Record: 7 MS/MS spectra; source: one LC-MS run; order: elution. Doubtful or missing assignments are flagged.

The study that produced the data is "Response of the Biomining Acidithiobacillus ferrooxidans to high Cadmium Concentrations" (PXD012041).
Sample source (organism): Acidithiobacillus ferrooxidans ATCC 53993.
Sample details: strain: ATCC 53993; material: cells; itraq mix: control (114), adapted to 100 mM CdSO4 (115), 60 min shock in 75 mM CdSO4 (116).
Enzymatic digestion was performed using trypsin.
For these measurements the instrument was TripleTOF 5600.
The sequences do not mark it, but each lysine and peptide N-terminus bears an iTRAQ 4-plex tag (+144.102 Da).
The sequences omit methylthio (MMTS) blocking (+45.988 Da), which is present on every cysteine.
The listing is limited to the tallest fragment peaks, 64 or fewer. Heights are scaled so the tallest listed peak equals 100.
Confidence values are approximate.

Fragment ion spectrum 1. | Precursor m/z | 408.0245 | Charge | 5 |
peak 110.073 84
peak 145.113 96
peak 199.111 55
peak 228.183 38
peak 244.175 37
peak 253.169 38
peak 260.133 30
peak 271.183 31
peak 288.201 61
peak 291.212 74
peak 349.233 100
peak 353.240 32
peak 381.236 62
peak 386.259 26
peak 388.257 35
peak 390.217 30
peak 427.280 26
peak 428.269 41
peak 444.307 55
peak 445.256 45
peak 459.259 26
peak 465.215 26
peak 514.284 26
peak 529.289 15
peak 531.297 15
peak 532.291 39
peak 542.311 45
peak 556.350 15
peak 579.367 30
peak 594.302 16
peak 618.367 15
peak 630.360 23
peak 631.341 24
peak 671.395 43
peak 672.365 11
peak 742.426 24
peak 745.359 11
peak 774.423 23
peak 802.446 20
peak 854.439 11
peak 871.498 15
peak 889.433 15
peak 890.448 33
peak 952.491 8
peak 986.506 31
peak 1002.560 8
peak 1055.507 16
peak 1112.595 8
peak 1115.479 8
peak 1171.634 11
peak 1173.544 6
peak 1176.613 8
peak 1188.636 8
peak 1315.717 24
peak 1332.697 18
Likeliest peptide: none found

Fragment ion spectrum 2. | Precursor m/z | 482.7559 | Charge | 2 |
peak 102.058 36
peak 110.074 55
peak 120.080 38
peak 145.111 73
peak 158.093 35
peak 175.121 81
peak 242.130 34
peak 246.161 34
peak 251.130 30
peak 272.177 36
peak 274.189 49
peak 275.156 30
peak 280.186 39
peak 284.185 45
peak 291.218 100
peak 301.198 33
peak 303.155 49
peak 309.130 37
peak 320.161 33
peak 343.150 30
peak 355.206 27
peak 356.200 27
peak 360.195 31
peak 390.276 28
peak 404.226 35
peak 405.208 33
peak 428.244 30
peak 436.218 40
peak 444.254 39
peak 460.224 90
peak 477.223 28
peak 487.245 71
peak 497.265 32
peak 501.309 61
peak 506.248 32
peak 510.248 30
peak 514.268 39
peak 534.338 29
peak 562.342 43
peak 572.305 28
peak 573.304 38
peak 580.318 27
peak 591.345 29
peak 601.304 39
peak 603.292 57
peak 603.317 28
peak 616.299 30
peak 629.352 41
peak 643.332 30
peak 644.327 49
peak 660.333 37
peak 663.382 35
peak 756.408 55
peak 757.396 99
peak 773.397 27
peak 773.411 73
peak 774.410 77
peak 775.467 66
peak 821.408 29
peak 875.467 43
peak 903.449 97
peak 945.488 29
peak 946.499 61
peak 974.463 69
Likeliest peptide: no confident match

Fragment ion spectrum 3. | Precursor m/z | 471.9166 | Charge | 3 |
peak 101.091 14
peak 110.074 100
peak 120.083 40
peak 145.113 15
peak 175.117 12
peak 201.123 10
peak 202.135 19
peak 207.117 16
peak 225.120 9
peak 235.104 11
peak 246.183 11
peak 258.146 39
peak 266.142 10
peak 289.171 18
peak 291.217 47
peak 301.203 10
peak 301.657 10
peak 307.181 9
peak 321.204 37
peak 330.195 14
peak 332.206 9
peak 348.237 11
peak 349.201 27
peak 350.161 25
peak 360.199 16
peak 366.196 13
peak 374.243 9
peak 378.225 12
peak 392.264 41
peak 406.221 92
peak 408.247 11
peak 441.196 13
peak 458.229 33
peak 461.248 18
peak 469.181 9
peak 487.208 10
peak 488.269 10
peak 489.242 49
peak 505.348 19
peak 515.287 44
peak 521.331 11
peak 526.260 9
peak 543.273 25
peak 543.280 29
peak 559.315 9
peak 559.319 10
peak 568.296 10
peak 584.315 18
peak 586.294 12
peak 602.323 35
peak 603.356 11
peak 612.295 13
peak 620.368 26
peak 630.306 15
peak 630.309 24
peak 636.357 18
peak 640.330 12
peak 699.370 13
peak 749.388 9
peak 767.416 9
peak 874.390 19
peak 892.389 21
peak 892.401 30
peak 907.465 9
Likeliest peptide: ELQDYTQTK
Posterior probability: 35%
What each peak is: 291.217: y1 +K, 392.264: y2 +T, 515.287: b3 +ELQ, 630.309: b4 +D, 603.356: y4-H2O, 767.416: y5-NH3, 602.323: a4

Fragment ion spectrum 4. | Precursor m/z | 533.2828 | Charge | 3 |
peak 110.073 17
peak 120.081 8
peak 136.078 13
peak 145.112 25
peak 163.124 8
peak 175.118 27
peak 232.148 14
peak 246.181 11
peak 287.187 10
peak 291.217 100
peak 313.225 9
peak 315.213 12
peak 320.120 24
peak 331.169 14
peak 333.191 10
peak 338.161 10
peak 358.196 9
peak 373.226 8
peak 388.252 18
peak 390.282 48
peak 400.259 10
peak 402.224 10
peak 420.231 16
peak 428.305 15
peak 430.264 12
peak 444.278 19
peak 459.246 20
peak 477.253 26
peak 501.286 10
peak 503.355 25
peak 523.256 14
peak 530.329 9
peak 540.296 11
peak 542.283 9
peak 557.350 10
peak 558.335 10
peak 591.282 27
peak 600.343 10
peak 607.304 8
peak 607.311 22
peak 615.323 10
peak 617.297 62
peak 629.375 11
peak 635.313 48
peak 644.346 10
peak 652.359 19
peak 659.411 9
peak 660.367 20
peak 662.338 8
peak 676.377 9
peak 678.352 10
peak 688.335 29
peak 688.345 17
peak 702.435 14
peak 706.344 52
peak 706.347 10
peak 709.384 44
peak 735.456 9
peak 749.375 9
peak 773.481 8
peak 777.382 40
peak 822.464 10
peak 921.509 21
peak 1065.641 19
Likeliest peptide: unidentified

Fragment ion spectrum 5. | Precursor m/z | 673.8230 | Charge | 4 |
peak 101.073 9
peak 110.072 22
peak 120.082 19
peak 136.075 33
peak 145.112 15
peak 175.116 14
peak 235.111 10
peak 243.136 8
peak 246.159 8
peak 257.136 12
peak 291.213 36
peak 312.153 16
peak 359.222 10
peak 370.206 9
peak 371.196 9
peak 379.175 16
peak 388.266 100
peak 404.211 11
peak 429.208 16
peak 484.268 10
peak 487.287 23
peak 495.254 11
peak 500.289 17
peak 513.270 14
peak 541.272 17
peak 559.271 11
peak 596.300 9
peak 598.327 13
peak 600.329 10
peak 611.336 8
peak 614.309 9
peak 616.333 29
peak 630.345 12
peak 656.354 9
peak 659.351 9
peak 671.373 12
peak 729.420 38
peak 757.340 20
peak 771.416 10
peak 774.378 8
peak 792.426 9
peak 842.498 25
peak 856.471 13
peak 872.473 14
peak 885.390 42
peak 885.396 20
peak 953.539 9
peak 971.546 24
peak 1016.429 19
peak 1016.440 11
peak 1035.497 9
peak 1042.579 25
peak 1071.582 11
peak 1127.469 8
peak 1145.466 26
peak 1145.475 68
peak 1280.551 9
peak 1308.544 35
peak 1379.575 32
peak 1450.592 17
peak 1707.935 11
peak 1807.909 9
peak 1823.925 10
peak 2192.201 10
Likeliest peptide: MAGHTDQMEYAAAQAELLEQIAR picked at isotope +1
Posterior probability: 90%
Share of listed intensity explained: 48%
What each peak is: 175.116: y1 +R, 246.159: y2 +A, 487.287: y4 +QI, 616.333: y5 +E, 729.420: y6 +L, 842.498: y7 +L, 971.546: y8 +E, 1042.579: y9 +A, 404.211: b3 +MAG, 541.272: b4 +H, 757.340: b6 +TD, 379.175: b6²⁺, 885.396: b7 +Q, 1016.440: b8 +M, 1145.475: b9 +E, 1308.544: b10 +Y, 1379.575: b11 +A, 1450.592: b12 +A, 598.327: y5-H2O, 953.539: y8-H2O, 1127.469: b9-H2O, 513.270: a4, 1280.551: a10, 110.072: imm H, 136.075: imm Y

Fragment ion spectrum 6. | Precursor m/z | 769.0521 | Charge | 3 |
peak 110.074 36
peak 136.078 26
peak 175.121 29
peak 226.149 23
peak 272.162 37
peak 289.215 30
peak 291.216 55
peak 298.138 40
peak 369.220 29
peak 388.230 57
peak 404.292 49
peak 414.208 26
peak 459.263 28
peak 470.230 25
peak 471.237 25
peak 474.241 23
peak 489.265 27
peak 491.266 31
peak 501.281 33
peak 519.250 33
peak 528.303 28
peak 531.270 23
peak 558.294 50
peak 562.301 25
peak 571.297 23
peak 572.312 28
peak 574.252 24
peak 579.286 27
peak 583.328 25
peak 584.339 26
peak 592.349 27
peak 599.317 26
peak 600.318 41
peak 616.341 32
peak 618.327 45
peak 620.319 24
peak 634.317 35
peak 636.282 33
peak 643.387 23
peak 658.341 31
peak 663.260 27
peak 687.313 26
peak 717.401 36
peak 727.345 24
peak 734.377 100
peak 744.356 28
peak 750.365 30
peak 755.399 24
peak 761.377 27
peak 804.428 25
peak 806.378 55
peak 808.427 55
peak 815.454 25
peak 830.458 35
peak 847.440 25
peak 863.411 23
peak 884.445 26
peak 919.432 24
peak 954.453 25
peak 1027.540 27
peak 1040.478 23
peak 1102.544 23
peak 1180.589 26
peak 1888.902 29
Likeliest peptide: unknown

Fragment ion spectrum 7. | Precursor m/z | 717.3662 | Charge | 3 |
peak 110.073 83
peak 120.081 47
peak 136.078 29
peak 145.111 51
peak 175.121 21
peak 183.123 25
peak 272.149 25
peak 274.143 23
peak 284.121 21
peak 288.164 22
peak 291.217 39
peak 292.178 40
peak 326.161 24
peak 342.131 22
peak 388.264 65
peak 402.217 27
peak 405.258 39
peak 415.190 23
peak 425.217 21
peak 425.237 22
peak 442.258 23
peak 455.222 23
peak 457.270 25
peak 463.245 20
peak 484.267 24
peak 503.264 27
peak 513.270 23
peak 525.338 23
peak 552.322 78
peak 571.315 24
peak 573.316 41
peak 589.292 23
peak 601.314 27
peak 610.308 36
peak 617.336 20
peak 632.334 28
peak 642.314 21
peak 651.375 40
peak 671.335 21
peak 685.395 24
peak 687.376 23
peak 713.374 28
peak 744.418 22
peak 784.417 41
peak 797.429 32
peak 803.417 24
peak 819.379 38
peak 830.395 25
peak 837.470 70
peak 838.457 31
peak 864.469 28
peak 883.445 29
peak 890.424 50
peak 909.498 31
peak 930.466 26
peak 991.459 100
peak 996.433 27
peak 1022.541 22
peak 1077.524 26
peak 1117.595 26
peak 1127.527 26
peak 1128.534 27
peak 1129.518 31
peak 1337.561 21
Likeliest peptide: no reliable match